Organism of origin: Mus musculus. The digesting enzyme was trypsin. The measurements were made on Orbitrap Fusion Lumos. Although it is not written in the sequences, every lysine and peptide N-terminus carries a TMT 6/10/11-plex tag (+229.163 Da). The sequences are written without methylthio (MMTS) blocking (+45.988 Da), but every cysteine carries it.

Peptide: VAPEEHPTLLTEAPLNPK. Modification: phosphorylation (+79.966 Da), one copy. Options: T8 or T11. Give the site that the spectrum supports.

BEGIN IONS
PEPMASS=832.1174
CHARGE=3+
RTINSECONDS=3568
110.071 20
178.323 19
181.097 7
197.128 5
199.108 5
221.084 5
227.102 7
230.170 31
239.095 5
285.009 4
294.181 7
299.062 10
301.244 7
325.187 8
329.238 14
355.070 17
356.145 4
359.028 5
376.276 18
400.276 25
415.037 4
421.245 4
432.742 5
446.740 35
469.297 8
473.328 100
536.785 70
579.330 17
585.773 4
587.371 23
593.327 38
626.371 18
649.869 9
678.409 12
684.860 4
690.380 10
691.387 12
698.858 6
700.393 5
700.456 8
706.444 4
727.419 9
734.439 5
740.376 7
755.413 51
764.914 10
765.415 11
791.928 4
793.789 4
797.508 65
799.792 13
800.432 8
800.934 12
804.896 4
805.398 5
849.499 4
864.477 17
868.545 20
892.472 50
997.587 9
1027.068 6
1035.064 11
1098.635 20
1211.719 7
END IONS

ion(s): b_10++ at 698.858, y_8 at 1098.635 and y_9 at 1211.719 | fits: T8 | does not fit: T11. Site: T8. Peptide: VAPEEHPT[Phospho]LLTEAPLNPK.

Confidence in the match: very high
Fragment assignments: 376.276 is y_1, 473.328 is y_2, 587.371 is y_3, 700.456 is y_4, 797.508 is y_5, 868.545 is y_6, 997.587 is y_7, 1098.635 is y_8, 1211.719 is y_9, 329.238 is b_1, 400.276 is b_2, 626.371 is b_4, 755.413 is b_5, 892.472 is b_6, 446.740 is b_6++, 585.773 is b_8++, 698.858 is b_10++, 536.785 is b_8-H3PO4++, 593.327 is b_9-H3PO4++, 649.869 is b_10-H3PO4++, 700.393 is b_11-H3PO4++, 740.376 is b_11-H2O++, 764.914 is b_12-H3PO4++, 804.896 is b_12-H2O++, 800.432 is b_13-H3PO4++, 301.244 is a_1, 727.419 is a_5, 864.477 is a_6, 199.108 is int. PE-CO, 227.102 is int. PE, 325.187 is int. PLN, 356.145 is int. PEE, 110.071 is imm(H), 230.170 is whole tag, 765.415 is b_12-H3PO4++ M+1, 800.934 is b_13-H3PO4++ M+1, 805.398 is b_12-H2O++ M+1